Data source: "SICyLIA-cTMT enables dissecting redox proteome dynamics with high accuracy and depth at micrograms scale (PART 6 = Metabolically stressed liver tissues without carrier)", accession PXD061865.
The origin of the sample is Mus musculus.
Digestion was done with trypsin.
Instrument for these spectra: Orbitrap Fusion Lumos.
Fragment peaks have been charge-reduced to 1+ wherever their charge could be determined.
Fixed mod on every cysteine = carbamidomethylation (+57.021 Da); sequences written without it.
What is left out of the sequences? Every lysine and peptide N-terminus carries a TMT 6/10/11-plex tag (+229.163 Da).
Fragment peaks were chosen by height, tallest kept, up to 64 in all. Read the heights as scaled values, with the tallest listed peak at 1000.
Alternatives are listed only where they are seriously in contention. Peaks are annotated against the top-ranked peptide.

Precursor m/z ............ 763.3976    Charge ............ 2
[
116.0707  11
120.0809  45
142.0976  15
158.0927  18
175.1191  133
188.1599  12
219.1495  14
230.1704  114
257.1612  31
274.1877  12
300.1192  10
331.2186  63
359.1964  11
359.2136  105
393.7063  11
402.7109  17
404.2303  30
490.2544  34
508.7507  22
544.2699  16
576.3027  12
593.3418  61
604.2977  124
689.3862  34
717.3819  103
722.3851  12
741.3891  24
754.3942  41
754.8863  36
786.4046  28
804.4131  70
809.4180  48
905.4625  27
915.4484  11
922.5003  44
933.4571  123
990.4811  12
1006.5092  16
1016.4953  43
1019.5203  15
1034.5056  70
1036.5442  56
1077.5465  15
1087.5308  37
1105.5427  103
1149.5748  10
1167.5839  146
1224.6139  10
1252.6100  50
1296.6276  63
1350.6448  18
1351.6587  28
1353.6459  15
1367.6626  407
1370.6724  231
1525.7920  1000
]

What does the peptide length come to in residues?
The peptide has 11 residues.

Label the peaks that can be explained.
y1 at 175.12; y2 at 274.19; y5 at 593.34; y6 at 722.39; y7 at 809.42; y8 at 922.50; y9 at 1036.54; y10 at 1167.58; b1 at 359.21; b2 at 490.25; b3 at 604.30; b4 at 717.38; b5 at 804.41; b6 at 933.46; b7 at 1034.51; b8 at 1105.54; b9 at 1252.61; y1-NH3 at 158.09; y2-NH3 at 257.16; y3-NH3 at 404.23; y9-NH3 at 1019.52; y10-H2O at 1149.57; b5-H2O at 786.40; b6-H2O at 915.45; b7-H2O at 1016.50; b8-H2O at 1087.53; a1 at 331.22; a3 at 576.30; a4 at 689.39; a6 at 905.46; a7 at 1006.51; a8 at 1077.55; a9 at 1224.61; p-H2O 2+ at 754.39; p-NH3 2+ at 754.89; p at 1525.79; imm F at 120.08; tag ion at 230.17

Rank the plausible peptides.
1. EMNLSETAFVR (confidence 99%)

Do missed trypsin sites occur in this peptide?
No missed sites.

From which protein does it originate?
Phenazine biosynthesis-like domain-containing protein 2 (Pbld2, Q9CXN7), residues 41 to 51.